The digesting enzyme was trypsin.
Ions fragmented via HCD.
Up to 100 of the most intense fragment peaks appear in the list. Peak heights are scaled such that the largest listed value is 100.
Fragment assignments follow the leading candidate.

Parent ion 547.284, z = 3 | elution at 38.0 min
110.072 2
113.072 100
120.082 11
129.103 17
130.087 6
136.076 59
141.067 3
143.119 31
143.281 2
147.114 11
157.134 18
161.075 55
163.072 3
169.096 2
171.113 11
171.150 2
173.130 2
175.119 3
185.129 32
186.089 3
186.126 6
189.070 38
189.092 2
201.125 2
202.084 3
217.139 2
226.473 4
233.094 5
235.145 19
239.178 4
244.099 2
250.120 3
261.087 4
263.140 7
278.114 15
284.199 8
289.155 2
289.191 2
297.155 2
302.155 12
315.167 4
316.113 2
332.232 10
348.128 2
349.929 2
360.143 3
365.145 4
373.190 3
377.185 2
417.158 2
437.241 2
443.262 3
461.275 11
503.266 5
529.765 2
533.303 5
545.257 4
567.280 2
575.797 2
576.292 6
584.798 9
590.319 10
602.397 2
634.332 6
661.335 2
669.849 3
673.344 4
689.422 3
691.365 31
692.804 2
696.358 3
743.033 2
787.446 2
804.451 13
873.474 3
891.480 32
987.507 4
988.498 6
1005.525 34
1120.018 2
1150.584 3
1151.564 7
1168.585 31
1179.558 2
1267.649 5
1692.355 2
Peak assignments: y1 = 147.114, y3 = 332.232, y4 = 461.275, y5 = 590.319, y6 = 691.365, y7 = 804.451, y8 = 891.480, y9 = 1005.525, y9++ = 503.266, y10 = 1168.585, y10++ = 584.798, y11 = 1267.649, y11++ = 634.332, y12++ = 669.849, b2 = 189.070, b3 = 302.155, b4 = 373.190, b11 = 1179.558, y1-H2O = 129.103, y1-NH3 = 130.087, y4-H2O = 443.262, y6-H2O = 673.344, y8-H2O = 873.474, y8-H2O++ = 437.241, y9-H2O = 987.507, y9-NH3 = 988.498, y10-H2O = 1150.584, y10-NH3 = 1151.564, y10-H2O++ = 575.797, y10-NH3++ = 576.292, y12-NH3++ = 661.335, a2 = 161.075, int. AV-CO = 143.119, int. LA-CO = 157.134, int. AV = 171.113, int. SL-CO = 173.130, int. LA = 185.129, int. GK = 186.126, int. SL = 201.125, int. NS = 202.084, int. VY-CO = 235.145, int. YN-CO = 250.120, int. VY = 263.140, int. YN = 278.114, int. LAV = 284.199, int. NSL-H2O = 297.155, int. NSL = 315.167, int. EEG = 316.113, int. TEE = 360.143, int. YNS = 365.145, int. VYN = 377.185, imm(Y) = 136.076
Suggested sequence: GMLAVYNSLTEEGKK, 99%
Molecular formula: C71H118N18O24S | Theoretical neutral mass: 1638.8287 Da | Share of listed intensity explained: 76% | Cleavages seen: 12 of 14 | Residues the ladder does not order: G1-M2, G13-K14